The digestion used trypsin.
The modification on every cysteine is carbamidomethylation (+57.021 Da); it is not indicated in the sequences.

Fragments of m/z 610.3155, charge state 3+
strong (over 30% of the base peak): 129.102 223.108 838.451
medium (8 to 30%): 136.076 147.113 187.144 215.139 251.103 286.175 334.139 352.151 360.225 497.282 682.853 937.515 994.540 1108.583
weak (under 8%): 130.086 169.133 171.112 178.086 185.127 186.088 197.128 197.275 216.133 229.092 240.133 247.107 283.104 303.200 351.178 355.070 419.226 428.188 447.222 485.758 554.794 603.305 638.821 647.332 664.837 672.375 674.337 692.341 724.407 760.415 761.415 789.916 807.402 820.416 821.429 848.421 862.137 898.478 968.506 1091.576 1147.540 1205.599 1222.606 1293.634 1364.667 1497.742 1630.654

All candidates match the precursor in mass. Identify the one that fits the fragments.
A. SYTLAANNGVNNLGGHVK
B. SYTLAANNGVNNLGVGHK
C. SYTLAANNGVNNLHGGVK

The answer is C. Series b and y, matched ions: 14 for A, 14 for B and 16 for C.

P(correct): 99%
Fragment annotation:
- 147.113: y_1 +K
- 303.200: y_3 +GV
- 360.225: y_4 +G
- 497.282: y_5 +H
- 724.407: y_7 +NL
- 838.451: y_8 +N
- 937.515: y_9 +V
- 994.540: y_10 +G
- 1108.583: y_11 +N
- 554.794: y_11++
- 1222.606: y_12 +N
- 647.332: y_13++ +A
- 682.853: y_14++ +A
- 789.916: y_16++ +TL
- 251.103: b_2 +SY
- 352.151: b_3 +T
- 129.102: y_1-H2O
- 130.086: y_1-NH3
- 286.175: y_3-NH3
- 821.429: y_8-NH3
- 1205.599: y_12-NH3
- 603.305: y_12-NH3++
- 638.821: y_13-NH3++
- 674.337: y_14-NH3++
- 334.139: b_3-H2O
- 447.222: b_4-H2O
- 223.108: a_2
- 185.127: internal-LA
- 186.088: internal-AN
- 187.144: internal-TL-CO
- 197.128: internal-TL-H2O
- 215.139: internal-TL
- 229.092: internal-NN
- 351.178: internal-HGGV
- 136.076: immonium Y